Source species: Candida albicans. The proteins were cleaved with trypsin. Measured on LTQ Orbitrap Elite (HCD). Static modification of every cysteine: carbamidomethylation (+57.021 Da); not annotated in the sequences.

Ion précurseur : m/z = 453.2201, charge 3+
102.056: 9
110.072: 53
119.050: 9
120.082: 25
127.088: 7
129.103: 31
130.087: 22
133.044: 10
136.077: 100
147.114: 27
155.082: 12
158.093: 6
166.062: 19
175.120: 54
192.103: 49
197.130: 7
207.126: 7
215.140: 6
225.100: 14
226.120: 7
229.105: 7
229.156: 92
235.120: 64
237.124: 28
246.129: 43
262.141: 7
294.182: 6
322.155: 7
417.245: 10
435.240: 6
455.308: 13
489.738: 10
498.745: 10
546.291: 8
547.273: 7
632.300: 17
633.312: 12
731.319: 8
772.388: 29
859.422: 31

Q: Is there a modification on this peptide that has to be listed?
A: Modifications to report: none.

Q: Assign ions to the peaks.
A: 136.077: immonium Y, 175.120: y1, 110.072: immonium H, 859.422: y7, 772.388: y6, 237.124: a2, 417.245: y3, 498.745: y8²⁺, 489.738: y8-H2O²⁺, 102.056: immonium E, 546.291: y4, 322.155: int(PHS), 547.273: y9²⁺, 158.093: y1-NH3

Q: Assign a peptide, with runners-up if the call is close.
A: YTPHSPEEIER
Conf.: very high, 99%

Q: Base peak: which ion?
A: That peak, m/z 136.077, is immonium Y: the immonium ion of tyrosine.

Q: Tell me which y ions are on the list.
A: y1, y3, y4, y6, y7, y8 and y9.

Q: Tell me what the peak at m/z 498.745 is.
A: Identity of m/z 498.745: y8²⁺ - the last 8 residues (HSPEEIER), charge 2+.